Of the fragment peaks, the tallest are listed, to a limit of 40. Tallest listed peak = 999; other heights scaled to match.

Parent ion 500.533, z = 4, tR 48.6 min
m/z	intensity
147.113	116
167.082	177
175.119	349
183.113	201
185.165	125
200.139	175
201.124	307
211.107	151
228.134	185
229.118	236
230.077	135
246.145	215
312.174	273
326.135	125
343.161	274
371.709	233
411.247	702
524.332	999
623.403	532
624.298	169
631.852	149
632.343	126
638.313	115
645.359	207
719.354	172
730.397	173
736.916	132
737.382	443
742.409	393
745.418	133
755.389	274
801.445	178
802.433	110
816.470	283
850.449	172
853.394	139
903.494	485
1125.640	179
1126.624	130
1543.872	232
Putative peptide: LNDLAPLHNSTSLVIVHR
Confidence: 99%
PTMs: none
Calculated mass: 1998.1011 Da
Bond coverage: 11 of 17
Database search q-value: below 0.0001
From protein: Probable acetate kinase (SMACR_04303, A0A8S8ZY34)
Measured neutral mass: 1998.103 Da
Residues the ladder does not order: L1-N2, P6-L7, N9-L13
Interpreted peaks: 175.119 is y1, 312.174 is y2, 411.247 is y3, 524.332 is y4, 623.403 is y5, 1125.640 is y10, 631.852 is y11++, 736.916 is y13++, 1543.872 is y14, 228.134 is b2, 343.161 is b3, 211.107 is b2-NH3, 326.135 is b3-NH3, 200.139 is a2, 183.113 is int. SL-H2O, 201.124 is int. SL, 229.118 is int. DL, 230.077 is int. ND

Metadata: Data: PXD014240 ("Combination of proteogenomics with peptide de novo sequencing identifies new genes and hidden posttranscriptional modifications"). Taxon: Sordaria macrospora. Sample conditions: strain: R19027 (wild type); genotype: wild type; genome: PRJNA391581; material: mycelium; time: 7 days; medium: BMM liquid medium; method: trypsin digestion, pH 8. The proteins were cleaved with trypsin.